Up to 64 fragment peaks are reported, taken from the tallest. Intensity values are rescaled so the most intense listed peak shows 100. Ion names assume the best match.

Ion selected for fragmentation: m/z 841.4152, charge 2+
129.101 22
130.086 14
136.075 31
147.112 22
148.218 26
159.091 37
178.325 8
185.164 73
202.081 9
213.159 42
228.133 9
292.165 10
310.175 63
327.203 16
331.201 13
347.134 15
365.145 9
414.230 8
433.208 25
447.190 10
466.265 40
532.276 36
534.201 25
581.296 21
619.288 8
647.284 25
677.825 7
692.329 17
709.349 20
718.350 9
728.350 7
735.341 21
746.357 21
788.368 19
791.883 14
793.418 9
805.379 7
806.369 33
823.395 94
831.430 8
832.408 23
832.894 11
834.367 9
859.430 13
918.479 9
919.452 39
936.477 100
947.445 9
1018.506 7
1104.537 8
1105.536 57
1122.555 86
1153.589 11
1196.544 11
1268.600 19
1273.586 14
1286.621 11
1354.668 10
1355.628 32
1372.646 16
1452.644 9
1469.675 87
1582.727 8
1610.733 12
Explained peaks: no ion series assigned
Putative peptide: not identified
Measured neutral mass: 1680.816 Da

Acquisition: The study covers Yarrowia lipolytica and Rhodotorula toruloides. Sample conditions: strain: IFO0880; material: cells; method: label-free data-dependent acquisition, Orbitrap Fusion Lumos. Protease used: trypsin. The fragments were produced by HCD.